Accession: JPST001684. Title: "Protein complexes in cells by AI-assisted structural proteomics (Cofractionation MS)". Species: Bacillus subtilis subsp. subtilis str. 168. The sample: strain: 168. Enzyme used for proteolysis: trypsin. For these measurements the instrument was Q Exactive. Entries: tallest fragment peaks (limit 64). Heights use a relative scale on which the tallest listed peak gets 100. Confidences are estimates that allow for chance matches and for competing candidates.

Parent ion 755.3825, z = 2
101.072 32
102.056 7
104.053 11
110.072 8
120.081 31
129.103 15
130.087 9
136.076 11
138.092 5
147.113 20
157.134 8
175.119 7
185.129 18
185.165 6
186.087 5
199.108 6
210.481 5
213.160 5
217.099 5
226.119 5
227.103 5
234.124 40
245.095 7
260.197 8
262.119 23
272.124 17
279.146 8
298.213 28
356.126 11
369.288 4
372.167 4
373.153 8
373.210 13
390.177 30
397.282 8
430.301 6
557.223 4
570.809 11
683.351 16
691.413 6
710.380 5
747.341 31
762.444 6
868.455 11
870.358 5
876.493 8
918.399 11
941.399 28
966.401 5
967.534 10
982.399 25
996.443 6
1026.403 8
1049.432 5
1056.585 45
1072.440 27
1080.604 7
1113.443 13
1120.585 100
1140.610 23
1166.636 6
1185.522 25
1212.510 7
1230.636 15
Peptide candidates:
1. NFQPM[+15.9949]NANFGLLK, 0.99
Precursor mass error: +3.9 ppm
Explained intensity: 46%
Bond coverage: 8 of 12
Protein: Methylenetetrahydrofolate--tRNA-(uracil-5-)-methyltransferase TrmFO (trmFO, P39815)
Organism: Bacillus subtilis
Assigned peaks:
101.072 32 immonium Q
102.056 7 unknown
104.053 11 immonium M
110.072 8 unknown
120.081 31 immonium F
129.103 15 y1-18
130.087 9 y1-17
136.076 11 unknown
138.092 5 unknown
147.113 20 y1
157.134 8 unknown
175.119 7 unknown
185.129 18 unknown
185.165 6 unknown
186.087 5 unknown
199.108 6 unknown
210.481 5 unknown
213.160 5 unknown
217.099 5 unknown
226.119 5 unknown
227.103 5 unknown
234.124 40 a2
245.095 7 b2-17
260.197 8 y2
262.119 23 b2
272.124 17 unknown
279.146 8 unknown
298.213 28 unknown
356.126 11 unknown
369.288 4 unknown
372.167 4 b3-18
373.153 8 b3-17
373.210 13 y7-17^2
390.177 30 b3
397.282 8 unknown
430.301 6 y4
557.223 4 unknown
570.809 11 unknown
683.351 16 unknown
691.413 6 y6
710.380 5 unknown
747.341 31 unknown
762.444 6 y7
868.455 11 unknown
870.358 5 unknown
876.493 8 y8
918.399 11 unknown
941.399 28 unknown
966.401 5 unknown
967.534 10 unknown
982.399 25 unknown
996.443 6 unknown
1026.403 8 unknown
1049.432 5 unknown
1056.585 45 y10-64
1072.440 27 unknown
1080.604 7 unknown
1113.443 13 unknown
1120.585 100 y10
1140.610 23 unknown
1166.636 6 unknown
1185.522 25 unknown
1212.510 7 unknown
1230.636 15 unknown